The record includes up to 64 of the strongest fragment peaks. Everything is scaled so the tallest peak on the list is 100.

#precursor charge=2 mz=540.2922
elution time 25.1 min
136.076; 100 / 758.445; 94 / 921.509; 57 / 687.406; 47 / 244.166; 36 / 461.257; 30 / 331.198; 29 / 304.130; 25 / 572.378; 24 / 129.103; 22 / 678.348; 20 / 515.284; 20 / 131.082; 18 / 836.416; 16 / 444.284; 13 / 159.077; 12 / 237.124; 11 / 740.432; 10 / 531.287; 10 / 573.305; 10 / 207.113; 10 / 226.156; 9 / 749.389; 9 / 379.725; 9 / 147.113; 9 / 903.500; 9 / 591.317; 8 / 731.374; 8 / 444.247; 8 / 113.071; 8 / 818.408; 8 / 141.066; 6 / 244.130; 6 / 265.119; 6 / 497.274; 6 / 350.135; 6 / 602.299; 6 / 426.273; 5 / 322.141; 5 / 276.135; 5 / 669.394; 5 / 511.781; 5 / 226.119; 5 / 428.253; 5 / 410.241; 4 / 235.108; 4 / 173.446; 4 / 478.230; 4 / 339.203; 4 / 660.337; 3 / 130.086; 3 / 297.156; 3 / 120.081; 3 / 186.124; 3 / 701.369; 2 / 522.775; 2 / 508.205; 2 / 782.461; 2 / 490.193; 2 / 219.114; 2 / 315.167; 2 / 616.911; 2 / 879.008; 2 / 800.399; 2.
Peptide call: GTYADKLSPK - very high
PTMs: none
Molecular formula: C48H78N12O16
Calculated monoisotopic mass: 1078.5659 Da
Precursor error: +3.7 ppm
Share of listed intensity explained: 85%
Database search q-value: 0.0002
Protein: Probable E3 ubiquitin-protein ligase HERC1 (HERC1, Q15751)
Protein positions: 1827-1836
Precursor neutral mass: 1078.570 Da
Order taken from the database: none
Ions assigned: 147.113: y1, 244.166: y2, 331.198: y3, 444.284: y4, 572.378: y5, 687.406: y6, 758.445: y7, 379.725: y7(2+), 921.509: y8, 461.257: y8(2+), 511.781: y9(2+), 159.077: b2, 322.141: b3, 508.205: b5, 749.389: b7, 836.416: b8, 129.103: y1-H2O, 130.086: y1-NH3, 226.156: y2-H2O, 426.273: y4-H2O, 669.394: y6-H2O, 740.432: y7-H2O, 903.500: y8-H2O, 141.066: b2-H2O, 304.130: b3-H2O, 490.193: b5-H2O, 731.374: b7-H2O, 818.408: b8-H2O, 131.082: a2, 531.287: precursor-H2O(2+), 207.113: YA-CO internal, 235.108: YA internal, 237.124: TY-CO internal, 244.130: DK internal, 265.119: TY internal, 315.167: ADK internal, 350.135: YAD internal, 428.253: ADKL internal, 444.247: DKLS internal, 478.230: YADK internal, 136.076: imm Y

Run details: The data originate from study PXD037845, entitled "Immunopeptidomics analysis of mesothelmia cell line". The analysed material came from Homo sapiens. HLA class I immunopeptidome of a patient-derived epithelioid mesothelioma cell line, explored to find candidate tumor antigens (cancer testis antigens, endogenous retrovirus-derived and modified peptides) for vaccines. HLA-I peptides were immunoprecipitated from one cell line and fractionated into 10 pooled RP-HPLC fractions, each analysed by LC-MS/MS. The peptides under study were measured in the absence of a protease digestion step. Recorded on Orbitrap Fusion.